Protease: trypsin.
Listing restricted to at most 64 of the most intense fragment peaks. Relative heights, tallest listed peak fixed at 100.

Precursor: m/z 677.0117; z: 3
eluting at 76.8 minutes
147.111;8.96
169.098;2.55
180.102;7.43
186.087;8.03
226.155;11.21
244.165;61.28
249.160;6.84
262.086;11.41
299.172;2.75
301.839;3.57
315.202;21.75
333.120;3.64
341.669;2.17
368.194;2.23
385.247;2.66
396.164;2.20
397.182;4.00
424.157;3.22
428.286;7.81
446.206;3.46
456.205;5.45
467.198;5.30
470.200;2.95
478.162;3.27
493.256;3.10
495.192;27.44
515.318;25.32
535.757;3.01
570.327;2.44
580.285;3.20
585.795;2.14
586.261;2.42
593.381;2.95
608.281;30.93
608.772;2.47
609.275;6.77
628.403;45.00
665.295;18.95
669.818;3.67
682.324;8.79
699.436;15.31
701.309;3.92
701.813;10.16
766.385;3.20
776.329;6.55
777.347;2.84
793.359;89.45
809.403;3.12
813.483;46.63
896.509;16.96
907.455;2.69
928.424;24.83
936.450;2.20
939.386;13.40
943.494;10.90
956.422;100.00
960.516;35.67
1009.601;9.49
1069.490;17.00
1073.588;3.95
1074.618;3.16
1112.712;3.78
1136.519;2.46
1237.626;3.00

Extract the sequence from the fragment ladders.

Taking the precursor at m/z 677.0117 with its charge of 3+, we get a neutral mass of 2028.013 Da.

y ladder, read from the C-terminal end, beginning with water plus a proton (19.018):
y1 147.111: +128.093 = K
y2 244.165: +97.054 = P
y3 315.202: +71.037 = A
y4 428.286: +113.084 = L/I
y5 515.318: +87.032 = S
y6 628.403: +113.085 = L/I
y7 699.436: +71.033 = A
y8 813.483: +114.047 = N
y9 960.516: +147.033 = M(+15.99)
y10 1073.588: +113.072 = L/I
Beyond the last y ion, up to the whole peptide (MH+): 955.43 = a gap (residues unknown)

From a start of one proton (1.007), the b ions read from the N-terminal end:
b ion 424.157: +423.150 = a gap (residues unknown)
b ion 495.192: +71.035 = A
b ion 608.281: +113.089 = L/I
b ion 665.295: +57.014 = G
b ion 793.359: +128.064 = Q
b ion 956.422: +163.063 = Y
b ion 1069.490: +113.068 = L/I

Putting the steps together: (423.150 Da)ALGQYLM[Oxidation]NALSLAPK. This is not a full sequence. L = Leu or Ile.

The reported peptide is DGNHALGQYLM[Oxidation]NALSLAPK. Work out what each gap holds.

423.150 = DGNH (calculated 423.150)
Calculated mass 2028.010 Da; observed 2028.013 Da.

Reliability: confident, 99%
Assignments: y1 147.111 | AP internal 169.098 | GQ internal 186.087 | y2-H2O 226.155 | y2 244.165 | y5-H2O²⁺ 249.160 | M[Oxidation]N internal 262.086 | LGQ internal 299.172 | y3 315.202 | M[Oxidation]NA internal 333.120 | ALSL internal 385.247 | a4 396.164 | b8²⁺ 397.182 | b4 424.157 | y4 428.286 | LM[Oxidation]NA internal 446.206 | a5 467.198 | b9-NH3²⁺ 470.200 | b5-NH3 478.162 | b5 495.192 | y5 515.318 | a6 580.285 | b6 608.281 | b11²⁺ 608.772 | y6 628.403 | b7 665.295 | y7 699.436 | b13²⁺ 701.309 | b8-NH3 776.329 | b8 793.359 | y8 813.483 | a9 928.424 | b9-NH3 939.386 | y9-NH3 943.494 | b9 956.422 | y9 960.516 | y10-CH4SO 1009.601 | b10 1069.490 | y10 1073.588